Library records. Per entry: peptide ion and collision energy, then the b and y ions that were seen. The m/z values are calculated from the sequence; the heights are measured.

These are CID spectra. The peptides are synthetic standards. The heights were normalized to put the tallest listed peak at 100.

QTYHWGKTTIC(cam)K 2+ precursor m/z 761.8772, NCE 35
-----
'807.439' '100' <y7>
'697.848' '83' <y11(2+)>
'688.824' '67' <b11(2+)>
'993.519' '67' <y8>
'307.143' '50' <y2>
'647.324' '50' <y10(2+)>
'716.315' '50' <b5>
'565.792' '33' <y9(2+)>
'622.323' '33' <y5>
'750.418' '17' <y6>
'1130.578' '17' <y9>
'1216.611' '17' <b10>
-----

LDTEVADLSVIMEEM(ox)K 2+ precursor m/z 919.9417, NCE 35
-----
'796.358' '100' <y6>
'982.458' '97' <y8>
'683.274' '89' <y5>
'1281.606' '62' <y11>
'857.425' '57' <b8>
'895.426' '51' <y7>
'1210.569' '43' <y10>
'552.233' '41' <y4>
'1156.610' '35' <b11>
'1043.526' '28' <b10>
'1095.542' '25' <y9>
'744.341' '21' <b7>
'1287.650' '19' <b12>
'629.314' '18' <b6>
'805.886' '18' <y14(2+)>
'944.457' '17' <b9>
'423.191' '16' <y3>
'558.277' '16' <b5>
'1380.675' '14' <y12>
'1416.693' '10' <b13>
'330.166' '7' <b3>
'755.362' '7' <y13(2+)>
'863.400' '7' <y15(2+)>
'641.307' '6' <y11(2+)>
'459.209' '5' <b4>
'294.148' '4' <y2>
'1692.771' '4' <b15>
'1509.718' '3' <y13>
'690.841' '2' <y12(2+)>
'1545.735' '2' <b14>
'548.275' '1' <y9(2+)>
-----

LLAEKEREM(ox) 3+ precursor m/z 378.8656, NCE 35
-----
'454.711' '100' <y7(2+)>
'511.253' '15' <y8(2+)>
'227.175' '9' <b2>
'419.192' '1' <y6(2+)>
-----

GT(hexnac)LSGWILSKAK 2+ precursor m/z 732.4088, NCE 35
-----
'703.898' '100' <y11(2+)>
'902.546' '70' <y8>
'546.361' '61' <y5>
'551.835' '58' <y10(2+)>
'989.578' '53' <y9>
'433.277' '38' <y4>
'659.445' '38' <y6>
'1102.662' '36' <y10>
'495.293' '29' <y9(2+)>
'845.524' '29' <y7>
'1317.705' '19' <b11>
'1246.668' '12' <b10>
'218.150' '10' <y2>
'346.245' '9' <y3>
'619.293' '8' <b5>
'362.156' '4' <b2>
'451.777' '3' <y8(2+)>
'562.272' '3' <b4>
'475.240' '2' <b3>
'1031.541' '2' <b8>
'423.266' '1' <y7(2+)>
'805.373' '1' <b6>
-----

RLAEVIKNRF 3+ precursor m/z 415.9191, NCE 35
-----
'564.325' '100' <y4>
'569.341' '85' <b5>
'470.272' '81' <b4>
'436.230' '59' <y3>
'388.742' '39' <y6(2+)>
'682.425' '28' <b6>
'677.409' '20' <y5>
'282.666' '8' <y4(2+)>
'341.230' '8' <b3>
'545.324' '5' <y9(2+)>
'453.264' '4' <y7(2+)>
'488.782' '4' <y8(2+)>
'166.086' '3' <y1>
'322.187' '3' <y2>
'462.785' '1' <b8(2+)>
'776.478' '1' <y6>
-----

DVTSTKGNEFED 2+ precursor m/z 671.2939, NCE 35
-----
'604.775' '100' <b11(2+)>
'653.241' '76' <y5>
'564.246' '47' <y10(2+)>
'932.432' '35' <b9>
'1079.500' '31' <b10>
'1127.485' '18' <y10>
'710.263' '17' <y6>
'410.156' '16' <y3>
'1026.438' '15' <y9>
'632.325' '13' <b6>
'613.780' '12' <y11(2+)>
'939.405' '11' <y8>
'838.358' '10' <y7>
'540.254' '9' <b10(2+)>
'803.389' '9' <b8>
'539.198' '8' <y4>
'263.087' '7' <y2>
'316.150' '7' <b3>
'504.230' '5' <b5>
'215.103' '4' <b2>
'316.666' '2' <b6(2+)>
'403.182' '2' <b4>
'689.346' '2' <b7>
'466.720' '1' <b9(2+)>
-----

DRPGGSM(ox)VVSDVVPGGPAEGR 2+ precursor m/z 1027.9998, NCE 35
-----
'938.505' '100' <y10>
'970.486' '56' <y20(2+)>
'1117.494' '20' <b11>
'1053.532' '17' <y11>
'740.369' '12' <y8>
'1315.631' '8' <b13>
'839.437' '3' <y9>
'892.436' '3' <y19(2+)>
'1002.467' '3' <b10>
'915.435' '2' <b9>
'940.944' '2' <b20(2+)>
'1140.564' '2' <y12>
'1239.633' '2' <y13>
'1783.864' '2' <y19>
'1823.859' '2' <b19>
'529.273' '1' <y5>
'586.294' '1' <y6>
'1216.563' '1' <b12>
'1338.701' '1' <y14>
-----